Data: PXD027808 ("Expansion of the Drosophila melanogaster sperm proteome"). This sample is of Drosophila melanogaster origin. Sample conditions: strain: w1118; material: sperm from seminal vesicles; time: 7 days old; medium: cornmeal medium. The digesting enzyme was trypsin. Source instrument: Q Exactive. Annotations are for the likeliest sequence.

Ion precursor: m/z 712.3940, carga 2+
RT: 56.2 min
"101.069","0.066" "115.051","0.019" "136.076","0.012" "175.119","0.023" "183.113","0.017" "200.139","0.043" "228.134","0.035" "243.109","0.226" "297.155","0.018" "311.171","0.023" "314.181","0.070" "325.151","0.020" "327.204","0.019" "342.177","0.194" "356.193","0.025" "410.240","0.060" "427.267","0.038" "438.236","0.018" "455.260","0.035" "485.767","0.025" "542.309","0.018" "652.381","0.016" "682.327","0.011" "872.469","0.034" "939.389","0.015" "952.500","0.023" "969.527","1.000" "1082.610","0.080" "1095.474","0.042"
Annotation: y(9) = 969.527, b(3) = 243.109, b(4) = 342.177, y(10) = 1082.610, a(4) = 314.181, int. QV-CO = 200.139, a(5) = 427.267, b(5) = 455.260, int. QV = 228.134, y(8) = 872.469, y(9)-NH3 = 952.500, y(1) = 175.119, b(4)-NH3 = 325.151, b(2) = 115.051, b(5)-NH3 = 438.236, y(6) = 652.381, Y immonium = 136.076
Leading candidate: GGQVIPGYGHAVLR
Assignment confidence: 0.99
Other candidates: none close
Modifications: none | Calculated monoisotopic mass: 1422.7732 Da | Protein match: Citrate synthase (Cs2, Q95TZ4) | Neutral mass: 1422.773 Da | Order not shown by the fragments: G7-Y8, G9-L13